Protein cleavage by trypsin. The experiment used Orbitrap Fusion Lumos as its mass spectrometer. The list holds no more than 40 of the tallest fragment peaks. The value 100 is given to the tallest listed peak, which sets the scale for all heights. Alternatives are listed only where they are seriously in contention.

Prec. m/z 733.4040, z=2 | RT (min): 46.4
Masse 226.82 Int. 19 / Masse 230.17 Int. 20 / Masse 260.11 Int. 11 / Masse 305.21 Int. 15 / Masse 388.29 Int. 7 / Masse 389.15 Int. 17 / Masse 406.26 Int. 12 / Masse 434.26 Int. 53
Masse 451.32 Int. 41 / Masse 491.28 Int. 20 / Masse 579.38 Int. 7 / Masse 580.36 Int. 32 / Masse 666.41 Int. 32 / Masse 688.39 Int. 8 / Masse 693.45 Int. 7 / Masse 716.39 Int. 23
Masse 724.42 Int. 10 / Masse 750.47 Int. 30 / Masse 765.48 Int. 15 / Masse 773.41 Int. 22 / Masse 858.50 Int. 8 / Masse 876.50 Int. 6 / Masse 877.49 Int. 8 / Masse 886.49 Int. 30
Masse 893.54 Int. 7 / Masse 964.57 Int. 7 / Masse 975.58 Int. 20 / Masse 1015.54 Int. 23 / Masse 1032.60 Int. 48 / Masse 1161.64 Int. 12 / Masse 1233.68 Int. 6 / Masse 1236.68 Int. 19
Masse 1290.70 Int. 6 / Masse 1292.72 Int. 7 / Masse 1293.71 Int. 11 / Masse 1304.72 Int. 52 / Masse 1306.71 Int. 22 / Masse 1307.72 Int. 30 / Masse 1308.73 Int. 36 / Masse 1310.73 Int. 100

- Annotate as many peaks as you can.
    260.11 b2
  305.21 cleaved tag
  389.15 b3
  451.32 y1
  579.38 y2
  666.41 y3
  765.48 y4
  876.50 y5-NH3
  893.54 y5
  964.57 y6

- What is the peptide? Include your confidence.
  MQELAQVSQK(+304.21) (99%)

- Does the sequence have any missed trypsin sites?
  No missed cleavages.